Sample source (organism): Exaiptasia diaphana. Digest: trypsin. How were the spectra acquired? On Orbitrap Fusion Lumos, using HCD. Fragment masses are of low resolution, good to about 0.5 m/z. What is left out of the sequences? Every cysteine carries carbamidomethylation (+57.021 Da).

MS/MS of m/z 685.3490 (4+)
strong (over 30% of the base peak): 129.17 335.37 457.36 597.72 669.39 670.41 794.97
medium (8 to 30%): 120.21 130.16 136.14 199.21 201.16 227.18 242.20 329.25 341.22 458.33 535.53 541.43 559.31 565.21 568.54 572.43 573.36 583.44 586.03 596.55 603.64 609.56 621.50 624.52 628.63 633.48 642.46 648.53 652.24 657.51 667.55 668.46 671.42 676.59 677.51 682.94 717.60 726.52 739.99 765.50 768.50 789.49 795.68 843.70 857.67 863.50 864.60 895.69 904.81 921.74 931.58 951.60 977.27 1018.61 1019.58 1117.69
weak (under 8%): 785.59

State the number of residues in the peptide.
Residues: 25.

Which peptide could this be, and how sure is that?
DIKPEIKDNGDGTHTVSYVPDKPGR (0.99)

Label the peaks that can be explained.
| m/z | ion |
|---|---|
| 136.14 | imm(Y) |
| 201.16 | a2 |
| 329.25 | y3 |
| 335.37 | y6++ |
| 457.36 | y4 |
| 458.33 | y4 isotope |
| 572.43 | y5 |
| 583.44 | b5 |
| 668.46 | a6 |
| 669.39 | y6 |
| 670.41 | y6 isotope |
| 768.50 | y7 |
| 794.97 | y22+++ |
| 843.70 | y16++ |
| 895.69 | b17-H2O++ |
| 904.81 | b17++ |
| 931.58 | y8 |
| 1018.61 | y9 |
| 1019.58 | y9 isotope |
| 1117.69 | y10 |

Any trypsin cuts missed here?
Missed cleavage count: 1; located after K7.

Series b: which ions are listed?
b5 and b17.

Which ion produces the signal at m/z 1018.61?
m/z 1018.61 is labelled y9, which refers to the last 9 residues (SYVPDKPGR), charge 1+.

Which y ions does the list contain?
y3, y4, y5, y6, y7, y8, y9, y10, y16 and y22.